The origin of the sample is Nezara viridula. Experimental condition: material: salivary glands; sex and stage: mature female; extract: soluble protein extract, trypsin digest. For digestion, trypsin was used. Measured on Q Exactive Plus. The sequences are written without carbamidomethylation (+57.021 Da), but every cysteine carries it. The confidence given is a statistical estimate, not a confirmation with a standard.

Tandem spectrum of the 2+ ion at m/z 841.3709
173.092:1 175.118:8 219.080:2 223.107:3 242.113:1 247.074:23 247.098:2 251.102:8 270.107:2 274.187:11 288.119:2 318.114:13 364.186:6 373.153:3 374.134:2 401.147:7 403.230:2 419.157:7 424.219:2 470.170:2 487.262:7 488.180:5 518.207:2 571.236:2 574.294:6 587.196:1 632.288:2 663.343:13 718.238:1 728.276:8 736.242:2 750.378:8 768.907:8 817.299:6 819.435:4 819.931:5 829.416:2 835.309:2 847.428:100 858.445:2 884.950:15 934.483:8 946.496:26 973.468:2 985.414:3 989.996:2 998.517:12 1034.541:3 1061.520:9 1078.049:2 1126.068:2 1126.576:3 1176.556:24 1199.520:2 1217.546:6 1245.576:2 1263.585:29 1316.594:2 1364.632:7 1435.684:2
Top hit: MDATSN(+0.98)DVPSPYEVR
Reliability: 99%
Modified residues: deamidation on N6
Elemental formula: C70H108N18O28S
Calculated mass: 1680.7301 Da
Explained intensity: 71%
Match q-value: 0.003
Protein: Protein disulfide-isomerase (NEZAVI_LOCUS3568, A0A9P0H442)
Location: 421-435
Species: Nezara viridula
Stretches of unproven order: M1-D2, P11-Y12
Matched peaks: y1 175.118, y2 274.187, y3 403.230, y5 663.343, y6 750.378, y7 847.428, y7^2+ 424.219, y8 946.496, y9 1061.520, y10 1176.556, y11 1263.585, y11^2+ 632.288, y12 1364.632, y13 1435.684, b2 247.074, b3 318.114, b4 419.157, b7 736.242, b8 835.309, y7-H2O 829.416, y11-H2O 1245.576, b4-H2O 401.147, b5-H2O 488.180, b7-H2O 718.238, b8-H2O 817.299, a2 219.080, AT internal 173.092, DAT-H2O internal 270.107, DAT internal 288.119